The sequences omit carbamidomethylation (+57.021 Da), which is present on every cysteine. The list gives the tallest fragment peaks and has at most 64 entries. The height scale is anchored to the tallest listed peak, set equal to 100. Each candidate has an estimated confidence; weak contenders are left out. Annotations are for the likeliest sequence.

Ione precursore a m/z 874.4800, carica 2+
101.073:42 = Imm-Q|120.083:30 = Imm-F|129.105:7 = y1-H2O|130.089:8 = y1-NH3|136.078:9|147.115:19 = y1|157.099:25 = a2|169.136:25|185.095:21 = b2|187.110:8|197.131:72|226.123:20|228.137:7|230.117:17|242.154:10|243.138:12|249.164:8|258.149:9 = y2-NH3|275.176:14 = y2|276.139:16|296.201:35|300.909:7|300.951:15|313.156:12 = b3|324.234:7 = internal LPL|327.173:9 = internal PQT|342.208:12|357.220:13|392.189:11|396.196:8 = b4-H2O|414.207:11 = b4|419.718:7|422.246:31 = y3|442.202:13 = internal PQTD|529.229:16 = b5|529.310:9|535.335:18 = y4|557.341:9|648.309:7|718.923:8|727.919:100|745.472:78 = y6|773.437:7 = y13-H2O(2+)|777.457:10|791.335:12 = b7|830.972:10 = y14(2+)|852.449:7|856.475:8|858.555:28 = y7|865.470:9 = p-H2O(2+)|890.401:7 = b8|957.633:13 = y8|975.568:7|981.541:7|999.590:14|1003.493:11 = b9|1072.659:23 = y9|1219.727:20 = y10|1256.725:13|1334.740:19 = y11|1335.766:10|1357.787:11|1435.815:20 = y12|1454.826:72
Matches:
* SPQTDFDVLPLLFQK [0.99]
Formula: C82H126N18O24; Precursor error: +15.0 ppm; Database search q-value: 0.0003

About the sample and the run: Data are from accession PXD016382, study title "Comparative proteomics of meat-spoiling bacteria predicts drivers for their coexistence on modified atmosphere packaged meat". Sample details: material: bacterial cells; medium: meat simulation medium; time: exponential growth phase. Proteins were digested with trypsin. Recorded with HCD fragmentation (instrument: Q Exactive HF-X).